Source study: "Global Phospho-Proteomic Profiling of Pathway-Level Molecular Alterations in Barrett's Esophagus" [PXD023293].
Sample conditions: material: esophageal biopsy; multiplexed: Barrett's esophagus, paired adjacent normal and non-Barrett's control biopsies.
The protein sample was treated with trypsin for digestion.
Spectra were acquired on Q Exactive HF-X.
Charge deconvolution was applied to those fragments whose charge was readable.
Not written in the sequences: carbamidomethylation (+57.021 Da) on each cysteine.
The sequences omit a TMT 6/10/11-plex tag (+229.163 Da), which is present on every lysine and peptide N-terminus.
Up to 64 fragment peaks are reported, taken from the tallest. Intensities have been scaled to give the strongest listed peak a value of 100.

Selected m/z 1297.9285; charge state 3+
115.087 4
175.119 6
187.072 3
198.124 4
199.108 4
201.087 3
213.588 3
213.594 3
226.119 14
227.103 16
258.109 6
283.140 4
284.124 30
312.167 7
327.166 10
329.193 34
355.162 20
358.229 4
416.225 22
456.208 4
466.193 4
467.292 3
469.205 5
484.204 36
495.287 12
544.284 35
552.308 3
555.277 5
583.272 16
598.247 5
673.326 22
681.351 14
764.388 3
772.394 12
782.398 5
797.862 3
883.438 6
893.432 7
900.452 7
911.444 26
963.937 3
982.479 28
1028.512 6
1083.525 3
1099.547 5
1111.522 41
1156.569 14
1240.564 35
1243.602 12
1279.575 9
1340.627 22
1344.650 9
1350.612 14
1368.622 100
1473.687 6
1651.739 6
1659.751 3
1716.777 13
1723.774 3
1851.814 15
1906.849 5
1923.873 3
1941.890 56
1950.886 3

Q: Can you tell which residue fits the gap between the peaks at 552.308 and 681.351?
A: With a residue mass of 129.043, glutamate (E) matches the gap of 129.043.

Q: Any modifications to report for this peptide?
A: None to report.

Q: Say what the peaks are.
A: y1 175.12, internal GE 187.07, internal PQ-CO 198.12, internal PE-CO 199.11, internal EA 201.09, internal PQ 226.12, internal PE 227.10, internal EGA 258.11, internal PQG 283.14, internal PEG 284.12, y3-NH3 312.17, y3 329.19, internal EGAP 355.16, b2 358.23, y4 416.23, a3 467.29, internal PQGGE 469.21, internal PEGAE 484.20, b3 495.29, y6 544.28, b4 552.31, internal PEGAEV 583.27, internal PQGGEE 598.25, y7 673.33, b5 681.35, b6-H2O 764.39, y8 772.39, b6 782.40, b14²⁺ 797.86, b7-H2O 893.43, y9 900.45, b7 911.44, b8 982.48, y10 1028.51, a9 1083.53, y11 1099.55, b9 1111.52, y12 1156.57, b10 1240.56, y13 1243.60, b11-H2O 1279.58, a12 1340.63, y14 1344.65, b12-H2O 1350.61, b12 1368.62, y15 1473.69, b15 1651.74, y17 1659.75, y18 1716.78, b17 1851.81, y20-H2O 1923.87, y20 1941.89, b18 1950.89

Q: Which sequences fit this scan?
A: GAHGETEAEEGAPEGAEVPQGGEETSGAQQVEGASPGR (0.99)

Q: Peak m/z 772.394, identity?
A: What appears at m/z 772.394 is y8, namely the last 8 residues (VEGASPGR), charge 1+.

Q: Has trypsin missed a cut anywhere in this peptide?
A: No, none.

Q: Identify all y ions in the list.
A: y1, y3, y4, y6, y7, y8, y9, y10, y11, y12, y13, y14, y15, y17, y18 and y20.

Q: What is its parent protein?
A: Chloride intracellular channel protein 6 (CLIC6, Q96NY7), residues 78 to 115.